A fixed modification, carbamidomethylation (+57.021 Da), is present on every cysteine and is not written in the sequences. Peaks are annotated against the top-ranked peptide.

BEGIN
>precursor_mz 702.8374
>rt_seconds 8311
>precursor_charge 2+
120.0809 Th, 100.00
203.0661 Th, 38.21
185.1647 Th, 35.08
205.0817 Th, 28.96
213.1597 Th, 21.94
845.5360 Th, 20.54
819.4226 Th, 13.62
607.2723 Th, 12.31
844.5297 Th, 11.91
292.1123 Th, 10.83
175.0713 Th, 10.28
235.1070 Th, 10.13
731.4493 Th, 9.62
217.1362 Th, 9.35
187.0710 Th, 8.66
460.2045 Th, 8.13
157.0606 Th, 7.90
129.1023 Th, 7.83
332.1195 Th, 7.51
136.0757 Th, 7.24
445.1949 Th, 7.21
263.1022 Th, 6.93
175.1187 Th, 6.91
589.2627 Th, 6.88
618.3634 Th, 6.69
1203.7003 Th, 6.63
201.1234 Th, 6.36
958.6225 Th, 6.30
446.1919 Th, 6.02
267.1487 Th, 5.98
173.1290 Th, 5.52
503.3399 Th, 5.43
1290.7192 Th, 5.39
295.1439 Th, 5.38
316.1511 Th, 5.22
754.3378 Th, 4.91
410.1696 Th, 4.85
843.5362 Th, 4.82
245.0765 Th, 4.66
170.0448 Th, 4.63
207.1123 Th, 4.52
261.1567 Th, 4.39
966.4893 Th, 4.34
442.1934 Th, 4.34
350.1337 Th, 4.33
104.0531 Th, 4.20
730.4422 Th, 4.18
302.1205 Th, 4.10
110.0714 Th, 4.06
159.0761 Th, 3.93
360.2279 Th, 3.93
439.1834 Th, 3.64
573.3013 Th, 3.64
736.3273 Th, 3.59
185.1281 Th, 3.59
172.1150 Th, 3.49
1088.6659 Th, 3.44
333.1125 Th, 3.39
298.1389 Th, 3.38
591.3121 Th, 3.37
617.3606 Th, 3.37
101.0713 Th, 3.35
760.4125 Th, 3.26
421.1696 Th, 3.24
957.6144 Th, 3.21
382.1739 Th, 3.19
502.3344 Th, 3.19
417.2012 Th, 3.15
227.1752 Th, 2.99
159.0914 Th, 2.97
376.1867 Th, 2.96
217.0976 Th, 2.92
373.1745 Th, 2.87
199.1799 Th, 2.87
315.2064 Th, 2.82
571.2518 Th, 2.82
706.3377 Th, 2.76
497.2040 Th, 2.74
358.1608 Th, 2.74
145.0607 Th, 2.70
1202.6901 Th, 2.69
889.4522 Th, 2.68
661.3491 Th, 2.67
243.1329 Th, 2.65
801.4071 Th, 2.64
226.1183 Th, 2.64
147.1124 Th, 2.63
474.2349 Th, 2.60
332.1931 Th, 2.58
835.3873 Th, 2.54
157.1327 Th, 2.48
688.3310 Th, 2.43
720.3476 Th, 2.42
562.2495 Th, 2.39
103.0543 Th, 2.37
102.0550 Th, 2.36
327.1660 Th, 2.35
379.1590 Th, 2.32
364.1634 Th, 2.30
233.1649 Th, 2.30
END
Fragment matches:
| m/z | ion |
|---|---|
| 120.0809 | immonium F |
| 185.1647 | a2 |
| 205.0817 | y2 |
| 213.1597 | b2 |
| 819.4226 | b8 |
| 292.1123 | y3 |
| 187.0710 | y2-H2O |
| 316.1511 | SLD internal |
| 410.1696 | DFF internal |
| 966.4893 | b9 |
| 350.1337 | FSD internal |
| 360.2279 | b3 |
| 439.1834 | y4 |
| 573.3013 | b6-H2O |
| 298.1389 | SLD-H2O internal |
| 591.3121 | b6 |
| 421.1696 | y4-H2O |
| 382.1739 | FFS internal |
| 376.1867 | LDF internal |
| 497.2040 | DFFS internal |
| 801.4071 | b8-H2O |
| 379.1590 | FSGS internal |
| 364.1634 | FFS-H2O internal |
Top candidate: VIFSGSLDFFSDA (prob. 98%)
Monoisotopic mass: 1403.6609 Da; Mass error: -0.5 ppm; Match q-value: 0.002; Species: Mus musculus; Specificity: one end was not made by the enzyme; Residues whose order the peaks leave open: V1-I2, S4-S6, L7-D8, D12-A13

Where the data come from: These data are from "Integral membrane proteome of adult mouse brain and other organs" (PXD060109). Organism(s): Mus musculus. Experimental condition: genotype: wild type; material: spleen; extract: integral membrane fraction (carbonate-extracted); time: adult. Protease: trypsin.